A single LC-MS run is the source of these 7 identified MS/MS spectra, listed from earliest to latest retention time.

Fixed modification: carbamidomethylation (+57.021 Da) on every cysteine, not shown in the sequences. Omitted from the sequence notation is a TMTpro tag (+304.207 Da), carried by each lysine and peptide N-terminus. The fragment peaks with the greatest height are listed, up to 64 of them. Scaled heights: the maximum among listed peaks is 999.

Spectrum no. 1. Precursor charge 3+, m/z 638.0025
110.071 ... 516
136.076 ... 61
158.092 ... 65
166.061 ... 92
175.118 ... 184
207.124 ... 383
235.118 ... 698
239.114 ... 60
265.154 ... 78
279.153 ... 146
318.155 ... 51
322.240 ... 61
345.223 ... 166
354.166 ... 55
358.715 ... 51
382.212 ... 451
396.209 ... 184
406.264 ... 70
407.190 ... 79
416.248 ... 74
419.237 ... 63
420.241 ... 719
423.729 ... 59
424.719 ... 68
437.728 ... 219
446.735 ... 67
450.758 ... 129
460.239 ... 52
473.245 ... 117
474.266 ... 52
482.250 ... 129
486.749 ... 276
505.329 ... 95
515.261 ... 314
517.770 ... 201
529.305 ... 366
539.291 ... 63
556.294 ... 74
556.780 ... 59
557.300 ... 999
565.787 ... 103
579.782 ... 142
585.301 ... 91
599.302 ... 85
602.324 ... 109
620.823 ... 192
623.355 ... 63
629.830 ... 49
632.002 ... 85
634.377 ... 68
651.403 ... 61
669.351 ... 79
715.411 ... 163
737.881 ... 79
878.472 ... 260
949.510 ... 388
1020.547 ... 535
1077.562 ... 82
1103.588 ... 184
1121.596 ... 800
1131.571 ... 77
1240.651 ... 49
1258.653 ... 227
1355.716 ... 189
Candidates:
- DHPHTAAYLQELGR | confident, 99%
Modified residues: only the fixed ones; Mass error: -3.5 ppm; Bonds covered: 12 of 13
Matched peaks:
110.071 ... 516 [immonium H]
136.076 ... 61 [immonium Y]
158.092 ... 65 [y1-NH3]
166.061 ... 92 [?]
175.118 ... 184 [y1]
207.124 ... 383 [internal HP-CO]
235.118 ... 698 [internal HP]
239.114 ... 60 [internal HT]
265.154 ... 78 [?]
279.153 ... 146 [b2++]
318.155 ... 51 [?]
322.240 ... 61 [?]
345.223 ... 166 [y3]
354.166 ... 55 [?]
358.715 ... 51 [?]
382.212 ... 451 [?]
396.209 ... 184 [b4++]
406.264 ... 70 [?]
407.190 ... 79 [internal TAAY]
416.248 ... 74 [?]
419.237 ... 63 [?]
420.241 ... 719 [b1]
423.729 ... 59 [?]
424.719 ... 68 [?]
437.728 ... 219 [b5-H2O++]
446.735 ... 67 [b5++]
450.758 ... 129 [?]
460.239 ... 52 [?]
473.245 ... 117 [b6-H2O++]
474.266 ... 52 [y4]
482.250 ... 129 [b6++]
486.749 ... 276 [?]
505.329 ... 95 [?]
515.261 ... 314 [?]
517.770 ... 201 [b7++]
529.305 ... 366 [a2]
539.291 ... 63 [b2-H2O]
556.294 ... 74 [?]
556.780 ... 59 [?]
557.300 ... 999 [b2]
565.787 ... 103 [?]
579.782 ... 142 [?]
585.301 ... 91 [y5-NH3]
599.302 ... 85 [b8++]
602.324 ... 109 [y5]
620.823 ... 192 [y11-H2O++]
623.355 ... 63 [?]
629.830 ... 49 [y11++]
632.002 ... 85 [parent-H2O+++]
634.377 ... 68 [?]
651.403 ... 61 [?]
669.351 ... 79 [y12-H2O++]
715.411 ... 163 [y6]
737.881 ... 79 [y13-H2O++]
878.472 ... 260 [y7]
949.510 ... 388 [y8]
1020.547 ... 535 [y9]
1077.562 ... 82 [?]
1103.588 ... 184 [y10-H2O]
1121.596 ... 800 [y10]
1131.571 ... 77 [?]
1240.651 ... 49 [y11-H2O]
1258.653 ... 227 [y11]
1355.716 ... 189 [y12]

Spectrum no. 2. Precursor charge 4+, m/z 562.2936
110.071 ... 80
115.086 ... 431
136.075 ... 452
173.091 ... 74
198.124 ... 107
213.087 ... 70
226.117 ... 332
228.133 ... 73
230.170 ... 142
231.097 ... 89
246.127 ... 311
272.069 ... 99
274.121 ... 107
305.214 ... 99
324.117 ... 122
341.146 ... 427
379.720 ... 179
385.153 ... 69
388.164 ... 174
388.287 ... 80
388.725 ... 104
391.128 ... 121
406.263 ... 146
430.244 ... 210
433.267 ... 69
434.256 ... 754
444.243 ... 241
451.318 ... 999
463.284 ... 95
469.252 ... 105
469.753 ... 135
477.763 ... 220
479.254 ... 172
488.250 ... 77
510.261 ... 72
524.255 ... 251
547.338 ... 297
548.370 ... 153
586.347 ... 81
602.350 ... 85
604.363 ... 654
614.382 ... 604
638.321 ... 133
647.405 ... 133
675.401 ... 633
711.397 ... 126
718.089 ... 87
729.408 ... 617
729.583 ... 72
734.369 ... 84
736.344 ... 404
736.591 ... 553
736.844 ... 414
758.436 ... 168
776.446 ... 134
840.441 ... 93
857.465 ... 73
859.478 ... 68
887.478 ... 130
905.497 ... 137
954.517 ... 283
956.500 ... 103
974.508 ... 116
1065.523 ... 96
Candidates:
- ELGATECINPQDYK | confident, 99%
Modified residues: only the fixed ones; Mass error: -4.1 ppm; Bonds covered: 12 of 13
Matched peaks:
110.071 ... 80 [?]
115.086 ... 431 [?]
136.075 ... 452 [immonium Y]
173.091 ... 74 [internal AT]
198.124 ... 107 [internal PQ-CO]
213.087 ... 70 [internal TE-H2O]
226.117 ... 332 [internal PQ]
228.133 ... 73 [internal IN]
230.170 ... 142 [?]
231.097 ... 89 [internal TE]
246.127 ... 311 [internal CI-CO]
272.069 ... 99 [?]
274.121 ... 107 [internal CI]
305.214 ... 99 [whole tag]
324.117 ... 122 [?]
341.146 ... 427 [internal PQD]
379.720 ... 179 [?]
385.153 ... 69 [?]
388.164 ... 174 [internal CIN]
388.287 ... 80 [?]
388.725 ... 104 [?]
391.128 ... 121 [internal TEC]
406.263 ... 146 [a1]
430.244 ... 210 [?]
433.267 ... 69 [?]
434.256 ... 754 [b1]
444.243 ... 241 [?]
451.318 ... 999 [y1]
463.284 ... 95 [?]
469.252 ... 105 [y5-NH3++]
469.753 ... 135 [?]
477.763 ... 220 [y5++]
479.254 ... 172 [?]
488.250 ... 77 [?]
510.261 ... 72 [?]
524.255 ... 251 [?]
547.338 ... 297 [b2]
548.370 ... 153 [?]
586.347 ... 81 [b3-H2O]
602.350 ... 85 [?]
604.363 ... 654 [b3]
614.382 ... 604 [y2]
638.321 ... 133 [?]
647.405 ... 133 [a4]
675.401 ... 633 [b4]
711.397 ... 126 [y3-H2O]
718.089 ... 87 [?]
729.408 ... 617 [y3]
729.583 ... 72 [?]
734.369 ... 84 [?]
736.344 ... 404 [?]
736.591 ... 553 [?]
736.844 ... 414 [?]
758.436 ... 168 [b5-H2O]
776.446 ... 134 [b5]
840.441 ... 93 [y4-NH3]
857.465 ... 73 [y4]
859.478 ... 68 [?]
887.478 ... 130 [b6-H2O]
905.497 ... 137 [b6]
954.517 ... 283 [y5]
956.500 ... 103 [?]
974.508 ... 116 [?]
1065.523 ... 96 [b7]

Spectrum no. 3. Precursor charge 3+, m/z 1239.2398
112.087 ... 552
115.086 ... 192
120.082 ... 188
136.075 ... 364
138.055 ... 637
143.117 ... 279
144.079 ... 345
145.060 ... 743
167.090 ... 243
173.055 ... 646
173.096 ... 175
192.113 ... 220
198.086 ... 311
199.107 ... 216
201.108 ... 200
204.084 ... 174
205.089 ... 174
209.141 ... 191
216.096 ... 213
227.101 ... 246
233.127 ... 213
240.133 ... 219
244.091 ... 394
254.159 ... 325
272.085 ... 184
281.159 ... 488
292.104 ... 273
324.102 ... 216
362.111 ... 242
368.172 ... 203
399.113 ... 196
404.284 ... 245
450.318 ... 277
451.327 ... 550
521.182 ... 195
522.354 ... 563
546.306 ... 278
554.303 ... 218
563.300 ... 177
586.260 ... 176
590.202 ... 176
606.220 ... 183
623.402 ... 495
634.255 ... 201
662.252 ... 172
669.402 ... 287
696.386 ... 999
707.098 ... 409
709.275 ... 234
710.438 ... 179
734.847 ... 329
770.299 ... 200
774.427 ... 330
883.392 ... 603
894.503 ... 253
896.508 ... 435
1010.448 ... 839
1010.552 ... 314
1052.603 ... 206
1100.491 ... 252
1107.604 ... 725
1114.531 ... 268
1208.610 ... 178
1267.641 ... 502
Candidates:
- VYELSNVQEDSQPMCYSNCPDGQSTAK | probable, 90%
Modified residues: only the fixed ones; Mass error: -3.3 ppm; Bonds covered: 12 of 26
Matched peaks:
112.087 ... 552 [?]
115.086 ... 192 [?]
120.082 ... 188 [?]
136.075 ... 364 [immonium Y]
138.055 ... 637 [?]
143.117 ... 279 [?]
144.079 ... 345 [?]
145.060 ... 743 [?]
167.090 ... 243 [?]
173.055 ... 646 [?]
173.096 ... 175 [?]
192.113 ... 220 [?]
198.086 ... 311 [?]
199.107 ... 216 [?]
201.108 ... 200 [?]
204.084 ... 174 [?]
205.089 ... 174 [?]
209.141 ... 191 [?]
216.096 ... 213 [?]
227.101 ... 246 [?]
233.127 ... 213 [?]
240.133 ... 219 [?]
244.091 ... 394 [?]
254.159 ... 325 [?]
272.085 ... 184 [?]
281.159 ... 488 [?]
292.104 ... 273 [?]
324.102 ... 216 [?]
362.111 ... 242 [internal SNC]
368.172 ... 203 [?]
399.113 ... 196 [?]
404.284 ... 245 [b1]
450.318 ... 277 [?]
451.327 ... 550 [y1]
521.182 ... 195 [?]
522.354 ... 563 [y2]
546.306 ... 278 [?]
554.303 ... 218 [y8++]
563.300 ... 177 [?]
586.260 ... 176 [?]
590.202 ... 176 [?]
606.220 ... 183 [?]
623.402 ... 495 [y3]
634.255 ... 201 [?]
662.252 ... 172 [?]
669.402 ... 287 [?]
696.386 ... 999 [b3]
707.098 ... 409 [?]
709.275 ... 234 [?]
710.438 ... 179 [y4]
734.847 ... 329 [y11++]
770.299 ... 200 [?]
774.427 ... 330 [?]
883.392 ... 603 [?]
894.503 ... 253 [?]
896.508 ... 435 [b5]
1010.448 ... 839 [y15++]
1010.552 ... 314 [b6]
1052.603 ... 206 [?]
1100.491 ... 252 [?]
1107.604 ... 725 [y8]
1114.531 ... 268 [?]
1208.610 ... 178 [?]
1267.641 ... 502 [y9]

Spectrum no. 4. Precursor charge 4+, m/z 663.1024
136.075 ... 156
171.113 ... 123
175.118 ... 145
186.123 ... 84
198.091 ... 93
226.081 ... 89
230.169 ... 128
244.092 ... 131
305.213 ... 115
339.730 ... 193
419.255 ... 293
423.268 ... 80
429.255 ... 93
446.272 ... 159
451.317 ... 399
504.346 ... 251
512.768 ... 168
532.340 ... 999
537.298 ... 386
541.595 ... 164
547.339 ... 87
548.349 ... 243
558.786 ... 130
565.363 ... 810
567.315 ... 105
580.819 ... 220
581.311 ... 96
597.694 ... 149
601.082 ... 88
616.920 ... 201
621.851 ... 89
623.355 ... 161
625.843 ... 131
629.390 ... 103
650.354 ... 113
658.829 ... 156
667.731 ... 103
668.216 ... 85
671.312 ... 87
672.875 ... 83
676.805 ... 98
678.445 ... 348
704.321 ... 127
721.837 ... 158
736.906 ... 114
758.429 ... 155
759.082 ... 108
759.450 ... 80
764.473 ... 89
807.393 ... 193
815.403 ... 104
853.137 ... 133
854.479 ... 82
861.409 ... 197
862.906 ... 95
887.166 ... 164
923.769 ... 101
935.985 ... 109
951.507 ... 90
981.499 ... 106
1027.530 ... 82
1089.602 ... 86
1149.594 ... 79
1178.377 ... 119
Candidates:
- NLPENENNETGLENVINK | probable, 90%
Modified residues: only the fixed ones; Mass error: -3.7 ppm; Bonds covered: 7 of 17
Matched peaks:
136.075 ... 156 [?]
171.113 ... 123 [?]
175.118 ... 145 [?]
186.123 ... 84 [?]
198.091 ... 93 [?]
226.081 ... 89 [?]
230.169 ... 128 [?]
244.092 ... 131 [?]
305.213 ... 115 [whole tag]
339.730 ... 193 [y3++]
419.255 ... 293 [b1]
423.268 ... 80 [?]
429.255 ... 93 [?]
446.272 ... 159 [?]
451.317 ... 399 [y1]
504.346 ... 251 [a2]
512.768 ... 168 [?]
532.340 ... 999 [b2]
537.298 ... 386 [?]
541.595 ... 164 [?]
547.339 ... 87 [?]
548.349 ... 243 [?]
558.786 ... 130 [?]
565.363 ... 810 [y2]
567.315 ... 105 [?]
580.819 ... 220 [?]
581.311 ... 96 [?]
597.694 ... 149 [?]
601.082 ... 88 [?]
616.920 ... 201 [?]
621.851 ... 89 [?]
623.355 ... 161 [?]
625.843 ... 131 [?]
629.390 ... 103 [b3]
650.354 ... 113 [?]
658.829 ... 156 [?]
667.731 ... 103 [?]
668.216 ... 85 [?]
671.312 ... 87 [?]
672.875 ... 83 [?]
676.805 ... 98 [?]
678.445 ... 348 [y3]
704.321 ... 127 [?]
721.837 ... 158 [?]
736.906 ... 114 [?]
758.429 ... 155 [b4]
759.082 ... 108 [?]
759.450 ... 80 [?]
764.473 ... 89 [?]
807.393 ... 193 [?]
815.403 ... 104 [?]
853.137 ... 133 [?]
854.479 ... 82 [b5-H2O]
861.409 ... 197 [?]
862.906 ... 95 [?]
887.166 ... 164 [?]
923.769 ... 101 [?]
935.985 ... 109 [?]
951.507 ... 90 [?]
981.499 ... 106 [?]
1027.530 ... 82 [?]
1089.602 ... 86 [?]
1149.594 ... 79 [?]
1178.377 ... 119 [?]

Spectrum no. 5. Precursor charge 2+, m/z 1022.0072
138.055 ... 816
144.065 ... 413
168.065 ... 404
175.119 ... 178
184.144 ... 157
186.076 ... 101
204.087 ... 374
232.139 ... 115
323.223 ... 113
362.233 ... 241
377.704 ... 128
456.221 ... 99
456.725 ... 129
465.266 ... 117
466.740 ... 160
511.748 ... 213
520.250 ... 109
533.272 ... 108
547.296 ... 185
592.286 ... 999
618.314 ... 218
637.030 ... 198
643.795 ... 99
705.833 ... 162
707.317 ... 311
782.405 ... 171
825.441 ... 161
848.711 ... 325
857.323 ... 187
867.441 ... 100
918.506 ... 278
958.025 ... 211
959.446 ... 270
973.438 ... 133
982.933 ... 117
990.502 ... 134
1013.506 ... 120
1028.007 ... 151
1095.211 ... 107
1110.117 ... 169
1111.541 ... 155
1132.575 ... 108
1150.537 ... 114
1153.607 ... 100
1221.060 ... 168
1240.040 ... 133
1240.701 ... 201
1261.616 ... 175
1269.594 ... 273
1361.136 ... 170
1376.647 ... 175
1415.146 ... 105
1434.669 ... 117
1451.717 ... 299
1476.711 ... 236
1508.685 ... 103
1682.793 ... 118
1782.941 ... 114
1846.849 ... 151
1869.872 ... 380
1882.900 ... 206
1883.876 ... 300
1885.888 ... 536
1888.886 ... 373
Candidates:
- GFGTDEQAIIDCLGSR | probable, 90%
Modified residues: only the fixed ones; Mass error: -3.2 ppm; Bonds covered: 7 of 15
Matched peaks:
138.055 ... 816 [?]
144.065 ... 413 [?]
168.065 ... 404 [?]
175.119 ... 178 [y1]
184.144 ... 157 [?]
186.076 ... 101 [?]
204.087 ... 374 [?]
232.139 ... 115 [?]
323.223 ... 113 [?]
362.233 ... 241 [b1]
377.704 ... 128 [?]
456.221 ... 99 [?]
456.725 ... 129 [?]
465.266 ... 117 [?]
466.740 ... 160 [?]
511.748 ... 213 [?]
520.250 ... 109 [?]
533.272 ... 108 [?]
547.296 ... 185 [?]
592.286 ... 999 [y5]
618.314 ... 218 [?]
637.030 ... 198 [?]
643.795 ... 99 [?]
705.833 ... 162 [?]
707.317 ... 311 [y6]
782.405 ... 171 [b5]
825.441 ... 161 [?]
848.711 ... 325 [?]
857.323 ... 187 [?]
867.441 ... 100 [?]
918.506 ... 278 [?]
958.025 ... 211 [?]
959.446 ... 270 [?]
973.438 ... 133 [?]
982.933 ... 117 [?]
990.502 ... 134 [?]
1013.506 ... 120 [parent-NH3++]
1028.007 ... 151 [?]
1095.211 ... 107 [?]
1110.117 ... 169 [?]
1111.541 ... 155 [?]
1132.575 ... 108 [y10]
1150.537 ... 114 [?]
1153.607 ... 100 [?]
1221.060 ... 168 [?]
1240.040 ... 133 [?]
1240.701 ... 201 [?]
1261.616 ... 175 [y11]
1269.594 ... 273 [?]
1361.136 ... 170 [?]
1376.647 ... 175 [y12]
1415.146 ... 105 [?]
1434.669 ... 117 [?]
1451.717 ... 299 [b11]
1476.711 ... 236 [?]
1508.685 ... 103 [?]
1682.793 ... 118 [?]
1782.941 ... 114 [?]
1846.849 ... 151 [?]
1869.872 ... 380 [?]
1882.900 ... 206 [?]
1883.876 ... 300 [?]
1885.888 ... 536 [?]
1888.886 ... 373 [?]

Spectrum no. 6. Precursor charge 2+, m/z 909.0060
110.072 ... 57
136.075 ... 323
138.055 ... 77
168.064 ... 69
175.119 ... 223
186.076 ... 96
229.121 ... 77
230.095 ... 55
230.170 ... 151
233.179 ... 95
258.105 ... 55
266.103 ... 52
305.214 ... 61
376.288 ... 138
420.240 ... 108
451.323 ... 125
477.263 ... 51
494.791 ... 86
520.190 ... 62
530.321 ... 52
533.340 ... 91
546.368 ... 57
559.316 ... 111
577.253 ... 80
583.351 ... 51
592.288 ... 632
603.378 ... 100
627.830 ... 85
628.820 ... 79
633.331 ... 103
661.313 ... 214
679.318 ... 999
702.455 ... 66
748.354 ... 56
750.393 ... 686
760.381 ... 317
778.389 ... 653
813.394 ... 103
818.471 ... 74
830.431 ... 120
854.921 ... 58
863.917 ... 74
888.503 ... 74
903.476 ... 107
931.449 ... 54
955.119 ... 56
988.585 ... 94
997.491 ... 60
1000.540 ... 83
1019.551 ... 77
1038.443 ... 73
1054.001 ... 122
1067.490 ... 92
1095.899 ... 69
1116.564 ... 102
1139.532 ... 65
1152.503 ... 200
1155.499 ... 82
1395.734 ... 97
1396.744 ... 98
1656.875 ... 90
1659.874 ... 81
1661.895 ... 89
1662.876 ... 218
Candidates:
- VQAVDAVAAELAAER | probable, 90%
Modified residues: only the fixed ones; Mass error: -2.2 ppm; Bonds covered: 7 of 14
Matched peaks:
110.072 ... 57 [?]
136.075 ... 323 [?]
138.055 ... 77 [?]
168.064 ... 69 [?]
175.119 ... 223 [y1]
186.076 ... 96 [?]
229.121 ... 77 [?]
230.095 ... 55 [?]
230.170 ... 151 [?]
233.179 ... 95 [?]
258.105 ... 55 [?]
266.103 ... 52 [?]
305.214 ... 61 [whole tag]
376.288 ... 138 [a1]
420.240 ... 108 [?]
451.323 ... 125 [?]
477.263 ... 51 [?]
494.791 ... 86 [?]
520.190 ... 62 [?]
530.321 ... 52 [?]
533.340 ... 91 [?]
546.368 ... 57 [?]
559.316 ... 111 [y5]
577.253 ... 80 [?]
583.351 ... 51 [?]
592.288 ... 632 [?]
603.378 ... 100 [b3]
627.830 ... 85 [?]
628.820 ... 79 [?]
633.331 ... 103 [?]
661.313 ... 214 [?]
679.318 ... 999 [?]
702.455 ... 66 [b4]
748.354 ... 56 [?]
750.393 ... 686 [?]
760.381 ... 317 [?]
778.389 ... 653 [?]
813.394 ... 103 [y8-NH3]
818.471 ... 74 [?]
830.431 ... 120 [y8]
854.921 ... 58 [?]
863.917 ... 74 [?]
888.503 ... 74 [b6]
903.476 ... 107 [?]
931.449 ... 54 [?]
955.119 ... 56 [?]
988.585 ... 94 [?]
997.491 ... 60 [?]
1000.540 ... 83 [y10]
1019.551 ... 77 [?]
1038.443 ... 73 [?]
1054.001 ... 122 [?]
1067.490 ... 92 [?]
1095.899 ... 69 [?]
1116.564 ... 102 [?]
1139.532 ... 65 [?]
1152.503 ... 200 [?]
1155.499 ... 82 [?]
1395.734 ... 97 [y14-H2O]
1396.744 ... 98 [y14-H2O M+1]
1656.875 ... 90 [?]
1659.874 ... 81 [?]
1661.895 ... 89 [?]
1662.876 ... 218 [?]

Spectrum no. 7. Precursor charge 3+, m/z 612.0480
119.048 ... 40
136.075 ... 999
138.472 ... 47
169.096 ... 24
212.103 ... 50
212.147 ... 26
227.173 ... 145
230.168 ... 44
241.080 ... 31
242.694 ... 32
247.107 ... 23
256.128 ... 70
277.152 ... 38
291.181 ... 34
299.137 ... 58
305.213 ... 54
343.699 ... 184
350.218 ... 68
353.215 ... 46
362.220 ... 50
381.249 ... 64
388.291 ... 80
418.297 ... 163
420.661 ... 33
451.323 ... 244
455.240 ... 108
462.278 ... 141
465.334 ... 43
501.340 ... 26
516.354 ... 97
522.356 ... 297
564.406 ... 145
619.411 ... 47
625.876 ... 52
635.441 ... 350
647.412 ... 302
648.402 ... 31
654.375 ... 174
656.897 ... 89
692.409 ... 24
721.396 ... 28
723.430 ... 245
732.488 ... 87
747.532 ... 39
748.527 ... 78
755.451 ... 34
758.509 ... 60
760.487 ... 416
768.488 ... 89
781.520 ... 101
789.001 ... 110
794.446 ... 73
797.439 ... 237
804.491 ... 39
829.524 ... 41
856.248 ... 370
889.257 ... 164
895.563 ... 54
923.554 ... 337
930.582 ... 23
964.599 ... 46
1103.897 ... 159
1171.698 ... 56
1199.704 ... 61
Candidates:
- LTQLYYLLAK | confident, 99%
Modified residues: only the fixed ones; Mass error: -2.1 ppm; Bonds covered: 8 of 9
Matched peaks:
119.048 ... 40 [?]
136.075 ... 999 [immonium Y]
138.472 ... 47 [?]
169.096 ... 24 [?]
212.103 ... 50 [?]
212.147 ... 26 [?]
227.173 ... 145 [?]
230.168 ... 44 [?]
241.080 ... 31 [?]
242.694 ... 32 [?]
247.107 ... 23 [?]
256.128 ... 70 [?]
277.152 ... 38 [?]
291.181 ... 34 [?]
299.137 ... 58 [?]
305.213 ... 54 [whole tag]
343.699 ... 184 [?]
350.218 ... 68 [?]
353.215 ... 46 [?]
362.220 ... 50 [?]
381.249 ... 64 [?]
388.291 ... 80 [?]
418.297 ... 163 [b1]
420.661 ... 33 [?]
451.323 ... 244 [y1]
455.240 ... 108 [?]
462.278 ... 141 [?]
465.334 ... 43 [?]
501.340 ... 26 [b2-H2O]
516.354 ... 97 [?]
522.356 ... 297 [y2]
564.406 ... 145 [?]
619.411 ... 47 [a3]
625.876 ... 52 [?]
635.441 ... 350 [y3]
647.412 ... 302 [b3]
648.402 ... 31 [?]
654.375 ... 174 [?]
656.897 ... 89 [?]
692.409 ... 24 [?]
721.396 ... 28 [?]
723.430 ... 245 [?]
732.488 ... 87 [?]
747.532 ... 39 [?]
748.527 ... 78 [y4]
755.451 ... 34 [?]
758.509 ... 60 [?]
760.487 ... 416 [b4]
768.488 ... 89 [?]
781.520 ... 101 [?]
789.001 ... 110 [?]
794.446 ... 73 [?]
797.439 ... 237 [?]
804.491 ... 39 [?]
829.524 ... 41 [?]
856.248 ... 370 [?]
889.257 ... 164 [?]
895.563 ... 54 [a5]
923.554 ... 337 [b5]
930.582 ... 23 [?]
964.599 ... 46 [?]
1103.897 ... 159 [?]
1171.698 ... 56 [?]
1199.704 ... 61 [b7]

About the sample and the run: Sample: Homo sapiens. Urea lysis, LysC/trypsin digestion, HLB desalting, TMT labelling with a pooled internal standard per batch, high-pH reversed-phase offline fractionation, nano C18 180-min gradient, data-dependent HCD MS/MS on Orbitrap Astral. Conditions of this sample: run type: fraction series; material: spinal cord tissue; extract: high-pH reversed-phase peptide fraction; fraction: 62. Digestion protease: trypsin. Fragmentation by HCD; spectra measured on Orbitrap Astral.